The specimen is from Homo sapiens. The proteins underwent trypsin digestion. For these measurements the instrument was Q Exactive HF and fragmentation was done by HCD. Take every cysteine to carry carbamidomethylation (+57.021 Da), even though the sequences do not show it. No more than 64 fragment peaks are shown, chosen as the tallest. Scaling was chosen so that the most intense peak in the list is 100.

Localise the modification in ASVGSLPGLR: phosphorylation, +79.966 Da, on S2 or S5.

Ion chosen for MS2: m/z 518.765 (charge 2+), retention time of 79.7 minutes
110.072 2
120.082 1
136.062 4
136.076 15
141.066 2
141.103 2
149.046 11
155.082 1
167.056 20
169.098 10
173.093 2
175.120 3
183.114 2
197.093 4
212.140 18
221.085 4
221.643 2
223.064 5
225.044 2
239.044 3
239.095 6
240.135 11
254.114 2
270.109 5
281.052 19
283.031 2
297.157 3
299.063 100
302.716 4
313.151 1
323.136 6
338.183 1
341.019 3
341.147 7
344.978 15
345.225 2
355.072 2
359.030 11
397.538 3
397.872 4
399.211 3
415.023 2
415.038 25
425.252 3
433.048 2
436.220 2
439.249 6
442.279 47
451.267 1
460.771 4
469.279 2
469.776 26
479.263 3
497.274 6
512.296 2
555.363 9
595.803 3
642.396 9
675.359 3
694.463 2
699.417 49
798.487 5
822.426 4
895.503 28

The site that agrees with y6 at 642.396, y7 at 699.417 and y8 at 798.487 is S2 and not S5. The modification sits at S2, so the peptide is AS(ph)VGSLPGLR.

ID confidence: 0.99
Annotated peaks: b2-98 (141.066); y1 (175.120); b2 (239.044); b3-98 (240.135); b4-98 (297.157); y3 (345.225); y4-17 (425.252); y4 (442.279); p-98^2 (469.776); b6-98 (497.274); y5 (555.363); y6 (642.396); y7 (699.417); y8 (798.487)